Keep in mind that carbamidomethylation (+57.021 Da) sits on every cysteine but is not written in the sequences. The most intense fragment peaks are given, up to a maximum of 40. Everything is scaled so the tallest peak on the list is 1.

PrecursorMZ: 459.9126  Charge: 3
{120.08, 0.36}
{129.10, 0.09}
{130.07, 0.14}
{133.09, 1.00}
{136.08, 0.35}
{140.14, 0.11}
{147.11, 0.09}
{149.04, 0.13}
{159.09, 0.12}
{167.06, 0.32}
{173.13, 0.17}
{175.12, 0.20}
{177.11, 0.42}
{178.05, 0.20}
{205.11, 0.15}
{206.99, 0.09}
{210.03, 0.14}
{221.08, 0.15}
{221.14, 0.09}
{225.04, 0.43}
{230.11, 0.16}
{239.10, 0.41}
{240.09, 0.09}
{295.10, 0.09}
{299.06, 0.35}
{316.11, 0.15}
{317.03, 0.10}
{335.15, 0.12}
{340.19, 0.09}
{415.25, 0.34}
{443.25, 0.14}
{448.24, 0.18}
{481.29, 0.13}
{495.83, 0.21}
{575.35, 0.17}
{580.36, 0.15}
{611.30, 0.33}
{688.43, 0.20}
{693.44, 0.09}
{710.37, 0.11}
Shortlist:
1) TQVPLEVYLCR (0.99)
PTMs: only the fixed ones
Calculated mass: 1376.7122 Da
Intensity explained: 17%
Backbone bonds with an ion: 6 of 10
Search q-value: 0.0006
Protein match: Inactive protein-arginine deiminase type-6 (PADI6, Q6TGC4)
Location: 311-321
Species: Homo sapiens
Measured neutral mass: 1376.716 Da
Residues whose order the peaks leave open: T1-Q2, V3-E6
Peak labels: 136.08 = immonium Y; 175.12 = y1; 230.11 = b2; 335.15 = y2; 448.24 = y3; 611.30 = y4; 710.37 = y5

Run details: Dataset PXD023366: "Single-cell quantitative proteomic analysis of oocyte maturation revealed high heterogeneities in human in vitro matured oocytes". Sample organism: Homo sapiens. The sample: material: oocyte (single cell); time: metaphase II; treatment: in vitro maturation. Digestion: trypsin. Data were collected with HCD fragmentation on Q Exactive HF.